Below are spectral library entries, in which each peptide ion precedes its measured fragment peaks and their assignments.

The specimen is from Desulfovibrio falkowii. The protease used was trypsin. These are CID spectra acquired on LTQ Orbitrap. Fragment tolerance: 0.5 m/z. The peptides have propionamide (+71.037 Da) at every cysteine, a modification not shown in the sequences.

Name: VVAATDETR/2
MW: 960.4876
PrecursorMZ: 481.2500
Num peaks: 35
170.91 58
198.83 217 b2
241.87 12
269.90 89 b3
276.18 21 y2
312.88 27
340.89 78
358.62 13
373.22 43 y7-H2O²⁺
382.14 34 y7²⁺
405.23 27 y3
424.22 21 b5-H2O
431.68 17
441.96 29
462.64 15
463.37 27
468.34 12
471.57 49
472.27 191 prec-H2O²⁺
472.99 18
474.17 21
520.29 73 y4
541.44 15
557.06 14
620.78 35
621.38 137 y5
636.02 12
674.33 11
686.22 12
692.50 128 y6
745.36 58 y7-H2O
763.27 999 y7
768.32 19
787.41 11
810.03 12
Conf.: 0.99

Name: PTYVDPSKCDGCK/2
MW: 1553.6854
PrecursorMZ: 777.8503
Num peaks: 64
258.39 51
292.31 112
341.04 54
343.77 53
373.79 53
377.93 201 y3
402.83 99
411.81 131
433.42 90
443.09 62 b4-H2O
458.43 58
461.00 58 b4
486.25 137
547.29 86
576.20 221 b5
577.42 73
624.54 80
665.15 129
667.27 154 y5
667.89 59
669.66 155 y11-H2O²⁺
678.81 139 y11²⁺
703.30 277
706.71 265
707.46 51
713.77 82
715.34 121
717.92 213
719.54 180
725.83 199
729.38 65 y12²⁺
731.76 131
733.15 187
734.09 108
739.19 60
742.54 267
746.72 180
747.42 206
753.37 93
755.40 182
759.95 67
761.47 109
781.68 59
796.74 117
800.47 63
809.57 100
814.43 72
816.14 50
817.50 75
961.42 66 y8-H2O
979.30 999 y8
980.15 125 y8+i
1018.93 72
1083.32 71
1087.48 74
1094.33 141 y9
1095.54 340
1176.92 351
1177.73 115
1193.65 92
1291.31 80
1356.43 58 y11
1408.32 97
1409.33 176
Conf.: 0.99

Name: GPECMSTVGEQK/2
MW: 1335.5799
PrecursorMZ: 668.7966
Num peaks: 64
275.39 95 y2
278.84 112
303.92 86
311.78 143
372.33 116
380.86 137
404.23 100 y3
461.49 269 y4
477.49 89
498.57 120
503.37 94
525.21 94
527.55 88 y9²⁺
530.38 185
545.59 116
554.43 84
557.80 107
560.36 127 y5
573.57 140
584.34 208
588.32 97
589.48 155 b5
591.62 168
594.60 228
595.75 181
598.15 92
604.81 235
624.38 180
625.83 98
628.37 99
633.20 282
635.10 88
636.11 258
637.27 195
640.40 154 y11²⁺
642.13 389
643.50 134 y6-H2O
649.87 165
650.57 780
651.43 213
652.61 153
653.45 135
654.22 149
659.25 216
660.46 373
686.20 107
687.44 143
688.58 205
695.07 148
714.94 240
722.17 91
748.45 999 y7
759.23 190
765.89 166
776.89 86
830.98 92
859.66 86
875.95 128
879.49 326 y8
990.74 84
1036.43 112
1044.39 103
1053.43 122 y9
1190.36 96
Conf.: 0.99

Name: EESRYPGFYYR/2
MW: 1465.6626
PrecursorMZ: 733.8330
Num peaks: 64
372.94 83
410.63 43
436.20 42
463.40 46
466.56 38
467.78 46
503.45 38
590.73 75
605.00 887 y9²⁺
605.97 39
617.87 38
620.53 34
628.10 33
648.58 38
659.84 49
662.51 75
665.39 52
669.62 202 y10²⁺
670.58 83
671.50 57
678.69 58
681.18 64
682.71 57
685.55 54
692.91 64
694.20 43
695.89 66
705.16 71 y5
711.92 234
715.97 317
716.92 143
725.05 999 prec-H2O²⁺
726.05 390
736.88 37
738.01 40
751.05 48
751.93 59
752.64 115
754.64 44
755.72 46
759.10 52
760.90 44
766.38 90
767.46 54
770.69 151
772.38 37
787.11 42
802.68 110
803.62 88
814.29 55
835.55 44
907.39 34
937.11 34
965.97 155
966.71 113
1056.24 58
1129.33 111 b9
1130.39 36 b9+i
1139.34 44
1225.55 111
1256.30 41
1274.87 36
1290.23 63
1293.51 52
Conf.: 0.85